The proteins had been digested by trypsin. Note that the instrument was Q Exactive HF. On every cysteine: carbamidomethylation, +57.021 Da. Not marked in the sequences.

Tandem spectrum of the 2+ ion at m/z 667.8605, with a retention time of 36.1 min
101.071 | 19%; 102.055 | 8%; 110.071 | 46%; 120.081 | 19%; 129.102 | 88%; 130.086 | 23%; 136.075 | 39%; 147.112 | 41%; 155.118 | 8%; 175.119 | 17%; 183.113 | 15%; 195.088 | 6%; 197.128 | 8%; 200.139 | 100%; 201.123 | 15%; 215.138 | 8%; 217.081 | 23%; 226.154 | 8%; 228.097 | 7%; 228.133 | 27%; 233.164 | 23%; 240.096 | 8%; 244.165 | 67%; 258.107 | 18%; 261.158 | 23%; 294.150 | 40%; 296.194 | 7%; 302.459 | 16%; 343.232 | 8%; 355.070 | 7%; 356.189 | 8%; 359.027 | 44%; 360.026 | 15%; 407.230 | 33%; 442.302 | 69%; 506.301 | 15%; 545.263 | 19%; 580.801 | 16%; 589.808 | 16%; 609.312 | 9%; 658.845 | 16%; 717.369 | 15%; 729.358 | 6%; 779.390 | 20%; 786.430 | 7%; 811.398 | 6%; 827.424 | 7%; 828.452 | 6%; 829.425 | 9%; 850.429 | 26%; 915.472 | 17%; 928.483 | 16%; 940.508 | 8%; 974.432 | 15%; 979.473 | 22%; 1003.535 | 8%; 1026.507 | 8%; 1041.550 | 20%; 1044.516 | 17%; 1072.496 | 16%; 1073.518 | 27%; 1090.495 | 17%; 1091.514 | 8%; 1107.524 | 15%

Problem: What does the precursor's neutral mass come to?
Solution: Neutral mass = 2 × (m/z − 1.00728) = 1333.706 Da.

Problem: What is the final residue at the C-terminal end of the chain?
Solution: That is lysine (K).

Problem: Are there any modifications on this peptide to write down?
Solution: No.

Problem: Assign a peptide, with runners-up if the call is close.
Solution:
#1 VGHTLSYAVYPK, near certain, 99%

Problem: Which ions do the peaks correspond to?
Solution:
| m/z | ion |
|---|---|
| 129.102 | a2 |
| 244.165 | y2 |
| 110.071 | immonium H |
| 147.112 | y1 |
| 294.150 | b3 |
| 136.075 | immonium Y |
| 407.230 | y3 |
| 1073.518 | b10-H2O |
| 130.086 | y1-NH3 |
| 1041.550 | y9 |
| 928.483 | b9 |
| 589.808 | y10++ |
| 658.845 | p-H2O++ |
| 580.801 | y10-H2O++ |
| 506.301 | y4 |
| 829.425 | b8 |
| 609.312 | y11-H2O++ |
| 940.508 | y8 |
| 226.154 | y2-H2O |
| 827.424 | y7 |
| 811.398 | b8-H2O |
Looks chimeric with: NIQEAGTDVIM[Oxidation]K, charge 2, m/z 667.83; its peaks: b2 228.133, b3 356.189, y7 779.390, y8 850.429, y9 979.473, y10 1107.524